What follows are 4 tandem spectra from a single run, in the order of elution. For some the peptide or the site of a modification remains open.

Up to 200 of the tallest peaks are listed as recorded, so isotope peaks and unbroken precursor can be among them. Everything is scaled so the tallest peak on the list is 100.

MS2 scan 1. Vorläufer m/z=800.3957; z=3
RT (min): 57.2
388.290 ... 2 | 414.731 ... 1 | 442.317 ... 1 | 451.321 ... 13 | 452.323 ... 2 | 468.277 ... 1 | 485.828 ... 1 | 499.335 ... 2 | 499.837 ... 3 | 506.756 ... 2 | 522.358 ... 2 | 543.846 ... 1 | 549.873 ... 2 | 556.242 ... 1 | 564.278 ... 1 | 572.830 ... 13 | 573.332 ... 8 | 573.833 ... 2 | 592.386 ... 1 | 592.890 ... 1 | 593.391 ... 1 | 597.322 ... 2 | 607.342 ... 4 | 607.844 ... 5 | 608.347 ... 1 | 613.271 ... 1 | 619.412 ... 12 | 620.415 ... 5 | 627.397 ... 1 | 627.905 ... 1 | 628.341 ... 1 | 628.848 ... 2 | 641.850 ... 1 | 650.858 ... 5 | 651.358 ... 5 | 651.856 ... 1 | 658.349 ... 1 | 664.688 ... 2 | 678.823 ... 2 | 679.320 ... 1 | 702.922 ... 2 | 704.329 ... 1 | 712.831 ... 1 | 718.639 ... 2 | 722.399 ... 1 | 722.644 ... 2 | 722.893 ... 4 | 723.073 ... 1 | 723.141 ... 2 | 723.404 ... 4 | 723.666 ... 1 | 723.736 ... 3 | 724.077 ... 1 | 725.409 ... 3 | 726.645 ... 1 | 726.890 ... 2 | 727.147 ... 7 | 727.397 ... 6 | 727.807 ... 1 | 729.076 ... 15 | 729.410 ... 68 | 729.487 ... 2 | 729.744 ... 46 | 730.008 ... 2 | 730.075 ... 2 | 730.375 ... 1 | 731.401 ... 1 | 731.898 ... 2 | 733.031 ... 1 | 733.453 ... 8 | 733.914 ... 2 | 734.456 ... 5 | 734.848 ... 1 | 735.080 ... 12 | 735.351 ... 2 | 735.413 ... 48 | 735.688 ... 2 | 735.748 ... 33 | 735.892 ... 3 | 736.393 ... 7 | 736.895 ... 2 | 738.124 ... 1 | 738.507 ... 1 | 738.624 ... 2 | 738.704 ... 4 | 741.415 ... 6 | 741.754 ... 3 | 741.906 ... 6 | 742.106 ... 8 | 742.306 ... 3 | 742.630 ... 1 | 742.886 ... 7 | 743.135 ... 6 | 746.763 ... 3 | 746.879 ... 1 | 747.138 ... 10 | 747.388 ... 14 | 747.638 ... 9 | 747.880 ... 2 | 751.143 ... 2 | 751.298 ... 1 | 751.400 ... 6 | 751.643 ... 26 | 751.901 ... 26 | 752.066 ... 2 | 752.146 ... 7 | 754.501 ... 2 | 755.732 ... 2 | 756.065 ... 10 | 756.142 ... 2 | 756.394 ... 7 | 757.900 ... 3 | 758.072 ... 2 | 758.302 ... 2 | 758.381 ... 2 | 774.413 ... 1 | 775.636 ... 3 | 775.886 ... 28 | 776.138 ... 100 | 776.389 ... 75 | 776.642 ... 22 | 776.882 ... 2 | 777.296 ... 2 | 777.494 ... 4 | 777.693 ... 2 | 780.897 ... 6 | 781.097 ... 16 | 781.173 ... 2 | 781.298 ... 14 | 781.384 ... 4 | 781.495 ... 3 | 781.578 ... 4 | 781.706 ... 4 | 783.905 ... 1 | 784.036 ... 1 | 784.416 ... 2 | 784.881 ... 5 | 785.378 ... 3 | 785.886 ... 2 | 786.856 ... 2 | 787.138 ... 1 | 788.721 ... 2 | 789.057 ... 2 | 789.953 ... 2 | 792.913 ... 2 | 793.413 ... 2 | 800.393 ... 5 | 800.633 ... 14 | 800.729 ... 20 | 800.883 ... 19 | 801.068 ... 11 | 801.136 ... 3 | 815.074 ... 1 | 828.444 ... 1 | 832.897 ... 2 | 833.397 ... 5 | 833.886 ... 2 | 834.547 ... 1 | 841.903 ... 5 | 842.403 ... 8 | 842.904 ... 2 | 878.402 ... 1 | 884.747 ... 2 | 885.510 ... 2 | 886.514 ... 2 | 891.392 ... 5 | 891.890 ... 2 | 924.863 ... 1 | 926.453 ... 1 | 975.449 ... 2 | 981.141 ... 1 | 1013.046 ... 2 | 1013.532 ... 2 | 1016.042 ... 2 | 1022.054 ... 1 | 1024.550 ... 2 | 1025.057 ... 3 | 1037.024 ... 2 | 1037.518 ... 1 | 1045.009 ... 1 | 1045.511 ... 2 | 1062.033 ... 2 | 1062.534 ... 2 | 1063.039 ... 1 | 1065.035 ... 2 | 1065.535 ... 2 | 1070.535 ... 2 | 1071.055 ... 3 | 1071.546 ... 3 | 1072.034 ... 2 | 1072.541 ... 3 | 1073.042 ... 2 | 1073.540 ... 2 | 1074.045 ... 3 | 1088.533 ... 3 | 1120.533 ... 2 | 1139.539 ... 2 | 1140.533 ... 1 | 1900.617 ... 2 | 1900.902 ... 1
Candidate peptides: {"(tmtpro)-YEK(tmtpro)DS(ph)SST(ph)NPAK(tmtpro)": "about even", "(tmtpro)-YEK(tmtpro)DS(ph)SS(ph)TNPAK(tmtpro)": "about even"}
The fragments leave the site open.
Identified fragments under the best match: y1 at 451.321 | y2 at 522.358 | y3 at 619.412 | y4 at 733.453 | y7 at 1088.533 | b1 at 468.277 | b2 at 597.322 | b4^2 at 572.830 | b5-H3PO4^2 at 607.342 | b6-H3PO4^2 at 650.858 | b7-NH3^2 at 734.848 | b8-H3PO4^2 at 784.881 | b9-H3PO4^2 at 841.903 | prec^3 at 800.393 | y1 13C at 452.323 | b4^2 13C at 573.332 | b4^2 13C2 at 573.833 | b5-H3PO4^2 13C at 607.844 | b5-H3PO4^2 13C2 at 608.347 | y3 13C at 620.415 | b6-H3PO4^2 13C at 651.358 | b6-H3PO4^2 13C2 at 651.856 | y4 13C at 734.456 | b8-H3PO4^2 13C at 785.378 | b8-H3PO4^2 13C2 at 785.886 | b9-H3PO4^2 13C at 842.403 | b9-H3PO4^2 13C2 at 842.904

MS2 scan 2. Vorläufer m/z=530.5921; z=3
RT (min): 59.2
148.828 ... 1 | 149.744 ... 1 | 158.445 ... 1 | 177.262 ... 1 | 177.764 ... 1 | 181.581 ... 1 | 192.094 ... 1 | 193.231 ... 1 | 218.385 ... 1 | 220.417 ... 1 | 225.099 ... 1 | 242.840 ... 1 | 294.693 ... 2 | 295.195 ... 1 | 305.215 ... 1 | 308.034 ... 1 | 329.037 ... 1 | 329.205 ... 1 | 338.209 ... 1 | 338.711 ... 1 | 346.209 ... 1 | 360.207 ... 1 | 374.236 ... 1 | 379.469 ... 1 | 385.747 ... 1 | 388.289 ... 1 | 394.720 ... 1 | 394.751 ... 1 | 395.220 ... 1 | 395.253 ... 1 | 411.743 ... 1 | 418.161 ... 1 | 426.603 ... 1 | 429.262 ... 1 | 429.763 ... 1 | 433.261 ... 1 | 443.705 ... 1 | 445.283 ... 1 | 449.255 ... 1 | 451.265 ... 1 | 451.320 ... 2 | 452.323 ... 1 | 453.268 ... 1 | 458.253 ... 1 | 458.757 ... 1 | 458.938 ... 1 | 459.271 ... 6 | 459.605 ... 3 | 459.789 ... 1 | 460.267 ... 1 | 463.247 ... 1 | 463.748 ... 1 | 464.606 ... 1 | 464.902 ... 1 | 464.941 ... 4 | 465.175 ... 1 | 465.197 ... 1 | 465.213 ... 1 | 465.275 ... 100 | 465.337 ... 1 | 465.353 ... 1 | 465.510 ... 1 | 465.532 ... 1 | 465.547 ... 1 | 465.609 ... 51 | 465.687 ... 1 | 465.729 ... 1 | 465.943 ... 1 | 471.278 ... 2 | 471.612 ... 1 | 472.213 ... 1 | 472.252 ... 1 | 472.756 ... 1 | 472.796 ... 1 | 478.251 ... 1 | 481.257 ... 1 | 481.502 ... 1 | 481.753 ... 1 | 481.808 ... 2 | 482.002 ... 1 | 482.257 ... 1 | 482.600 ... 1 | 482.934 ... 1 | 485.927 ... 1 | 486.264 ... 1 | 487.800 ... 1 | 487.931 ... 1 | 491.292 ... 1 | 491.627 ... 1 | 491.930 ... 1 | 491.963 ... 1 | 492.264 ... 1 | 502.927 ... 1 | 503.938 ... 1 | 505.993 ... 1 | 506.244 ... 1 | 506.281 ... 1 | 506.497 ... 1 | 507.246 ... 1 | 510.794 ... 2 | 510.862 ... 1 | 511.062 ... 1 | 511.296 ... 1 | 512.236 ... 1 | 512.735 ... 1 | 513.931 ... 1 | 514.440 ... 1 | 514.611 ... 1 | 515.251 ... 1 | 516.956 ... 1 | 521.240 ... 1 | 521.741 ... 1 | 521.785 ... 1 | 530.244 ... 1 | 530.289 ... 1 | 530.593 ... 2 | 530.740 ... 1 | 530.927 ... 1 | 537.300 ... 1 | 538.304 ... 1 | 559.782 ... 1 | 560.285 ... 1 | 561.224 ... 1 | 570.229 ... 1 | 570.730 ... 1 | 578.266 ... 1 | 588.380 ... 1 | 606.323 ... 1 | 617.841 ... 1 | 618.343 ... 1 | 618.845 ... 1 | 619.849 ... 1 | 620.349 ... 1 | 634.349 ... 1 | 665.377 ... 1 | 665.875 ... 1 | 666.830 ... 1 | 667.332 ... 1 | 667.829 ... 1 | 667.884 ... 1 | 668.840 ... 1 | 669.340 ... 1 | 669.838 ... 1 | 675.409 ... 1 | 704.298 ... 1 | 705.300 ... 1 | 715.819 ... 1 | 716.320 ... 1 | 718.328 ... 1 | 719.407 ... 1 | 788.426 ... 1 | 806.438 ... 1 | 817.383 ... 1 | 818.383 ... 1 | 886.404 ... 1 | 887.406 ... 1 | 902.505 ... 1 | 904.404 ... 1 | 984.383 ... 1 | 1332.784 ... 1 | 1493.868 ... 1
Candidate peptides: {"(tmtpro)-S(ph)YS(ph)LSHK(tmtpro)": "more likely than not", "(tmtpro)-S(ph)Y(ph)SLSHK(tmtpro)": "less likely", "(tmtpro)-SY(ph)S(ph)LSHK(tmtpro)": "less likely"}
The fragments leave the site open.
Identified fragments under the best match: y1 at 451.320 | y2 at 588.380 | y2^2 at 294.693 | y3 at 675.409 | y3^2 at 338.209 | y4^2 at 394.751 | y5^2 at 478.251 | y6^2 at 559.782 | b1 at 472.213 | b6^2 at 570.229 | y3-H2O^2 at 329.205 | y4-H2O^2 at 385.747 | y5-H3PO4^2 at 429.262 | y6-H3PO4^2 at 510.794 | b2-H3PO4 at 537.300 | b3-H3PO4 at 704.298 | b4-H3PO4 at 817.383 | b5-H3PO4 at 904.404 | b5-H2O at 984.383 | b6-H3PO4^2 at 521.240 | b6-H2O^2 at 561.224 | prec^3 at 530.593 | whole tag at 305.215 | y2^2 13C at 295.195 | y3^2 13C at 338.711 | y4^2 13C at 395.253 | y5-H3PO4^2 13C at 429.763 | y1 13C at 452.323 | y6-H3PO4^2 13C at 511.296 | b6-H3PO4^2 13C at 521.741 | prec^3 13C at 530.927 | b2-H3PO4 13C at 538.304 | y6^2 13C at 560.285 | b6^2 13C at 570.730 | b3-H3PO4 13C at 705.300 | b4-H3PO4 13C at 818.383

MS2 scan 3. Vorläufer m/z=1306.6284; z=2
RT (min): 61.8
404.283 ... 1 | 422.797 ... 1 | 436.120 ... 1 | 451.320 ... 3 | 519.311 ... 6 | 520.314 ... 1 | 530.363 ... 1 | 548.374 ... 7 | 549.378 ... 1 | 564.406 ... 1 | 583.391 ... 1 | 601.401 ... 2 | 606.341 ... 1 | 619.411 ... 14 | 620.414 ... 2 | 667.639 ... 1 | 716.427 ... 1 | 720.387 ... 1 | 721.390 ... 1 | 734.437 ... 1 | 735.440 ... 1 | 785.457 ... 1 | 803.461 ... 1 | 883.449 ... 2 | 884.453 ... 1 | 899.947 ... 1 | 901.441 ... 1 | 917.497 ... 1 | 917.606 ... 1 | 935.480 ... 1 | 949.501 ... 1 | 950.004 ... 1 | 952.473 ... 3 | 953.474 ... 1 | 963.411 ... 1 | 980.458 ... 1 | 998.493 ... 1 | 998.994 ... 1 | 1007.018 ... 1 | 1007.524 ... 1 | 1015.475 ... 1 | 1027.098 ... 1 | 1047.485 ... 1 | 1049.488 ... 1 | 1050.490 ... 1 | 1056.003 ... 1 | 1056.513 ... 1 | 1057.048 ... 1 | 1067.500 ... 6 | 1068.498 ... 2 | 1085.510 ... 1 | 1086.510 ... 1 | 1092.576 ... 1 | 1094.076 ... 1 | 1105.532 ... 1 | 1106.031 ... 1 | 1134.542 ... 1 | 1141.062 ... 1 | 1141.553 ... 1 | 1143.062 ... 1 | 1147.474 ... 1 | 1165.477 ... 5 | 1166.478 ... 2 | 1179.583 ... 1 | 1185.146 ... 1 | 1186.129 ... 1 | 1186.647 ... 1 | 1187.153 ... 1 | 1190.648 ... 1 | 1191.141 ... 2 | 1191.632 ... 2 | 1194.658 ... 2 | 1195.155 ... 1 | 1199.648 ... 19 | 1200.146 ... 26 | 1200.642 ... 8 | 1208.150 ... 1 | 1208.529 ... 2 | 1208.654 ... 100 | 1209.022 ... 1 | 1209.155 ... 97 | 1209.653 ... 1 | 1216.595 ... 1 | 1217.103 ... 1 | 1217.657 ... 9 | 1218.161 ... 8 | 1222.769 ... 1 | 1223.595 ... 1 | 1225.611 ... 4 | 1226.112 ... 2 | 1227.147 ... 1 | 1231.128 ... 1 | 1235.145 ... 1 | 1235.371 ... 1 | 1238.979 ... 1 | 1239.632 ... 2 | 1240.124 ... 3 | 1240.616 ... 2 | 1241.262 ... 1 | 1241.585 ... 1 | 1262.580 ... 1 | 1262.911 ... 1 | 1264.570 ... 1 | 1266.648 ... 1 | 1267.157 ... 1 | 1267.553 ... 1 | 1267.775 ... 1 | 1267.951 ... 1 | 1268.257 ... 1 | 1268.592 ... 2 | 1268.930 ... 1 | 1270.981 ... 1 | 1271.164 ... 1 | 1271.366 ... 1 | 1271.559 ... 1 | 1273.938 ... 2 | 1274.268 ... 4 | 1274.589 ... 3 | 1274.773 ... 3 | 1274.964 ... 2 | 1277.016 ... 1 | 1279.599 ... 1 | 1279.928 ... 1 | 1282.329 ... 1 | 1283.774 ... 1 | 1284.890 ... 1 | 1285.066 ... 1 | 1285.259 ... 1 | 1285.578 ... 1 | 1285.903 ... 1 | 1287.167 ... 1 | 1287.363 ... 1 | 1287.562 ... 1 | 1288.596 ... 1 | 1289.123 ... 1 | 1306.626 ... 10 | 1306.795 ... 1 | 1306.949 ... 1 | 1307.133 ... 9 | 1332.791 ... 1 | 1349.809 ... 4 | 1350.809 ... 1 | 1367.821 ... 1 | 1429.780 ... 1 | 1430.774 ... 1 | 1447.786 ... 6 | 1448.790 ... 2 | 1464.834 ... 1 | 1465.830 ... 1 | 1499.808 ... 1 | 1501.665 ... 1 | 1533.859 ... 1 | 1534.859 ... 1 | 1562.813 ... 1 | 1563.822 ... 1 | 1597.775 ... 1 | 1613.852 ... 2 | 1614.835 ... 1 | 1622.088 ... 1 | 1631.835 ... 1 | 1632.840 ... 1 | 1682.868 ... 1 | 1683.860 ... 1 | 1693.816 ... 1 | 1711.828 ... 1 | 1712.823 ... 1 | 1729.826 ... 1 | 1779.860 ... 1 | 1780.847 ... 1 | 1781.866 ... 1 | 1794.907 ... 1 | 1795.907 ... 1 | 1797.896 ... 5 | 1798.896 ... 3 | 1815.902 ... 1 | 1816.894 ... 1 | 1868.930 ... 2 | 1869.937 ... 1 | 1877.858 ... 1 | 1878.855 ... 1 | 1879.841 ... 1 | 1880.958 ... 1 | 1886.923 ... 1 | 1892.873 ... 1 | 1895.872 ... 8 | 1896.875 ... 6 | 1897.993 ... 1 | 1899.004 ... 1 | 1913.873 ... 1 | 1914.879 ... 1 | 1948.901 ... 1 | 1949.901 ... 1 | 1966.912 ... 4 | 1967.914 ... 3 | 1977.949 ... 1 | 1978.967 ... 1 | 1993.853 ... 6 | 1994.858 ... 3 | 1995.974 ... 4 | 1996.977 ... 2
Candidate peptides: {"(tmtpro)-VDSNYS(ph)DK(tmtpro)NS(ph)DAPK(tmtpro)": "almost certain"}
Share of listed intensity explained: 29%
Identified fragments: y1 at 451.320 | y2 at 548.374 | y3 at 619.411 | y4 at 734.437 | y5 at 901.441 | y6 at 1015.475 | y7 at 1447.786 | y8 at 1562.813 | y10 at 1892.873 | y12^2 at 1047.485 | b1 at 404.283 | b2 at 519.311 | b3 at 606.341 | b4 at 720.387 | b5 at 883.449 | b7 at 1165.477 | b8 at 1597.775 | b9 at 1711.828 | b11 at 1993.853 | y2-H2O at 530.363 | y3-H2O at 601.401 | y4-H2O at 716.427 | y5-H3PO4 at 803.461 | y6-H3PO4 at 917.497 | y7-H3PO4 at 1349.809 | y7-H2O at 1429.780 | y8-H3PO4 at 1464.834 | y9-H3PO4 at 1631.835 | y10-H3PO4 at 1794.907 | y12-H3PO4 at 1995.974 | y12-H3PO4^2 at 998.493 | y13-H3PO4^2 at 1056.003 | b6-H3PO4 at 952.473 | b7-H3PO4 at 1067.500 | b7-H2O at 1147.474 | b8-H3PO4 at 1499.808 | b9-H3PO4 at 1613.852 | b9-H2O at 1693.816 | b10-H3PO4 at 1780.847 | b11-H3PO4 at 1895.872 | b12-H3PO4 at 1966.912 | prec^2 at 1306.626 | b2 13C at 520.314 | y2 13C at 549.378 | y3 13C at 620.414 | b4 13C at 721.390 | y4 13C at 735.440 | b5 13C at 884.453 | b6-H3PO4 13C at 953.474 | y12-H3PO4^2 13C at 998.994 | y13-H3PO4^2 13C at 1056.513 | b7-H3PO4 13C at 1068.498 | b7 13C at 1166.478 | prec^2 13C at 1307.133 | y7-H3PO4 13C at 1350.809 | y7-H2O 13C at 1430.774 | y7 13C at 1448.790 | y8-H3PO4 13C at 1465.830 | y8 13C at 1563.822 | y9-H3PO4 13C at 1632.840 | b9 13C at 1712.823 | b10-H3PO4 13C at 1781.866 | y10-H3PO4 13C at 1795.907 | b11-H3PO4 13C at 1896.875 | b12-H3PO4 13C at 1967.914 | b11 13C at 1994.858 | y12-H3PO4 13C at 1996.977

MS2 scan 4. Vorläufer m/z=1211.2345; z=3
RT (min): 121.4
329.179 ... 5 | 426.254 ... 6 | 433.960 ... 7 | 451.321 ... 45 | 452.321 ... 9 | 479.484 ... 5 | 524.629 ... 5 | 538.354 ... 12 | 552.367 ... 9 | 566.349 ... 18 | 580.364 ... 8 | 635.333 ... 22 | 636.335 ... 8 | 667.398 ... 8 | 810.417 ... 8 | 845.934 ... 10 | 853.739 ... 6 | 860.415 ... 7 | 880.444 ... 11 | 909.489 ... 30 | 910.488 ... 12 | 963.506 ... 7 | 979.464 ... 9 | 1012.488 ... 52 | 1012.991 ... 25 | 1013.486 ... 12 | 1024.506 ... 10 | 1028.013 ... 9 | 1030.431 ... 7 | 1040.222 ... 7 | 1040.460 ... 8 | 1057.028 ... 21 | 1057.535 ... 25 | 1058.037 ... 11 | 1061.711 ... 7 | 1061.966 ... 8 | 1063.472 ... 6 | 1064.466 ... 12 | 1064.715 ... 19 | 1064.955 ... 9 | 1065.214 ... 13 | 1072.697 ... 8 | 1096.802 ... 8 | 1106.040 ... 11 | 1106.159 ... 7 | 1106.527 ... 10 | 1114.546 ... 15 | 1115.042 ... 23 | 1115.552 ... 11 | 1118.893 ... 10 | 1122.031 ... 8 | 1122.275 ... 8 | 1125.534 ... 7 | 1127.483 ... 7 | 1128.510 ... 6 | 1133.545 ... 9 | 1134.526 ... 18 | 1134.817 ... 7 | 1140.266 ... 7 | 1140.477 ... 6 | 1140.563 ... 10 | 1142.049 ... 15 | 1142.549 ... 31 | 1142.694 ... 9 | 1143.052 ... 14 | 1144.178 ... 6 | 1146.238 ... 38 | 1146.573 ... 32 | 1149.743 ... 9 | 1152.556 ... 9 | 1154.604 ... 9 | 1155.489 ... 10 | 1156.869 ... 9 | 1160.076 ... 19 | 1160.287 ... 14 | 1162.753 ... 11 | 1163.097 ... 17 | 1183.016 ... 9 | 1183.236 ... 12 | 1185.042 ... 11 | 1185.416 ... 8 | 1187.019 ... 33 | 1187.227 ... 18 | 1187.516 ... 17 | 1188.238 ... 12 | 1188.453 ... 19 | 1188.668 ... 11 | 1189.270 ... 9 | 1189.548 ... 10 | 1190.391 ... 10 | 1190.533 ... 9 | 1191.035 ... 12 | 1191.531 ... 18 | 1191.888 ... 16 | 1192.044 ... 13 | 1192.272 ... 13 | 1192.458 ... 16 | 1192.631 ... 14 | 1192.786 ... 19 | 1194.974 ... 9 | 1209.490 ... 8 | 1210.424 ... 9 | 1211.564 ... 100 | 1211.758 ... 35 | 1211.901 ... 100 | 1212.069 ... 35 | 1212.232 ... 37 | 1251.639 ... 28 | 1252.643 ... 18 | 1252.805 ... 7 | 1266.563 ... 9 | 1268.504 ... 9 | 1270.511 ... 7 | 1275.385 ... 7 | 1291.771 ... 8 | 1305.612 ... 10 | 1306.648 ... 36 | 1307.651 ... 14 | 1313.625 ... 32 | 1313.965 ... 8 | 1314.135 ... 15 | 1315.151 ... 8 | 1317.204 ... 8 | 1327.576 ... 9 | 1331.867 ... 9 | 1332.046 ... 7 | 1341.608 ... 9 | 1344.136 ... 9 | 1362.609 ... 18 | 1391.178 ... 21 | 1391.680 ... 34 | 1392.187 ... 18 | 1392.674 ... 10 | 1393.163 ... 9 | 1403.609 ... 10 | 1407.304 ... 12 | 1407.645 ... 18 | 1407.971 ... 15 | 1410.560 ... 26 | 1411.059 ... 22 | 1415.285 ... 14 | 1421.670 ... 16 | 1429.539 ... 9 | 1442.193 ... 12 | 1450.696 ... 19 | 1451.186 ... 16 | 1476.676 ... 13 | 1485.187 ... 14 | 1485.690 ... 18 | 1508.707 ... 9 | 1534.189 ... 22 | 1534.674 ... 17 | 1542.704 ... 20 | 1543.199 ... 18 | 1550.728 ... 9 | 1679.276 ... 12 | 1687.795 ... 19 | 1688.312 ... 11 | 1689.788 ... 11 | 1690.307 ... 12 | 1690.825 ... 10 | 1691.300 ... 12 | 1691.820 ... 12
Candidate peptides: {"(tmtpro)-TNDNTEIVDDRLS(ph)FFNDNLDVEDDK(tmtpro)": "almost certain"}
Share of listed intensity explained: 19%
Identified fragments: y1 at 451.321 | y2 at 566.349 | y4 at 810.417 | y5 at 909.489 | y6 at 1024.506 | y8 at 1251.639 | b3 at 635.333 | b6 at 979.464 | b9 at 1306.648 | b10 at 1421.670 | b12^2 at 845.934 | y15-H3PO4^2 at 1057.028 | y16-H3PO4^2 at 1114.546 | b13-H3PO4^2 at 880.444 | b17-H3PO4^2 at 1142.049 | y1 13C at 452.321 | b3 13C at 636.335 | y5 13C at 910.488 | y15-H3PO4^2 13C at 1057.535 | y15-H3PO4^2 13C2 at 1058.037 | y16-H3PO4^2 13C at 1115.042 | y16-H3PO4^2 13C2 at 1115.552 | b17-H3PO4^2 13C at 1142.549 | b17-H3PO4^2 13C2 at 1143.052 | y8 13C at 1252.643 | b9 13C at 1307.651

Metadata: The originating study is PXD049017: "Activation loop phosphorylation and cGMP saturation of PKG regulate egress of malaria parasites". The biological source of the sample is Plasmodium falciparum 3D7. Experimental condition: strain: 3D7; material: schizonts; treatment: compound 2 for 2 h then washout for 15 min; extract: phosphopeptides (SMOAC TiO2 and Fe-NTA), high pH reversed-phase fraction; tmt mix: PKG-GFP control, pkg T695A and pkg T695E lines (rapamycin treated), 3 biological x 2 technical replicates; fraction: 4. Protein cleavage by trypsin. Acquisition: CID on Orbitrap Eclipse.